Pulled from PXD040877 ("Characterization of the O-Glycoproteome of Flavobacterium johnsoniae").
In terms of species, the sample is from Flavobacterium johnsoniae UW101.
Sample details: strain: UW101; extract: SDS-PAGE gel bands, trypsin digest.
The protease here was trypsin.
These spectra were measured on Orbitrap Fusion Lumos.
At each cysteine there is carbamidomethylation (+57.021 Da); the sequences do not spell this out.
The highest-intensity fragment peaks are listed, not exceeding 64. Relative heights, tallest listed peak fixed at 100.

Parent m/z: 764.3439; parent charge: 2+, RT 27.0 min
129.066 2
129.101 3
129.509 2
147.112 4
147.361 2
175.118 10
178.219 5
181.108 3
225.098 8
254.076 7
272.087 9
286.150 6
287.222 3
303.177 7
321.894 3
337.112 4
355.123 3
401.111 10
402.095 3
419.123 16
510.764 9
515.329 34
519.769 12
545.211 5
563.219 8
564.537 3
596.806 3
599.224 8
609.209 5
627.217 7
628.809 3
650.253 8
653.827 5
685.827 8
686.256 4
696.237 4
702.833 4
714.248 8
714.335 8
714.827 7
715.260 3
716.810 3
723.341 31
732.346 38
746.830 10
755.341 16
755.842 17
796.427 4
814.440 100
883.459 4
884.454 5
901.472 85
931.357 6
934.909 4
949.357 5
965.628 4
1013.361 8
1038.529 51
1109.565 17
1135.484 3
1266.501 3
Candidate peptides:
#1 (ac)-DNM(ox)AHSPSDLVQR - fair
Measured neutral mass: 1526.673 Da
What each peak is: 175.118 is y1, 303.177 is y2, 515.329 is y4, 814.440 is y7, 901.472 is y8, 1038.529 is y9, 519.769 is y9(2+), 1109.565 is y10, 628.809 is y11(2+), 685.827 is y12(2+), 272.087 is b2, 419.123 is b3, 627.217 is b5, 714.248 is b6, 1013.361 is b9, 286.150 is y2-NH3, 796.427 is y7-H2O, 883.459 is y8-H2O, 510.764 is y9-H2O(2+), 596.806 is y11-CH4SO(2+), 653.827 is y12-CH4SO(2+), 254.076 is b2-H2O, 355.123 is b3-CH4SO, 401.111 is b3-H2O, 402.095 is b3-NH3, 563.219 is b5-CH4SO, 609.209 is b5-H2O, 650.253 is b6-CH4SO, 696.237 is b6-H2O, 949.357 is b9-CH4SO, 599.224 is a5, 686.256 is a6, 732.346 is parent-CH4SO(2+), 755.341 is parent-H2O(2+), 225.098 is int HS, 755.842 is parent-H2O(2+) M+1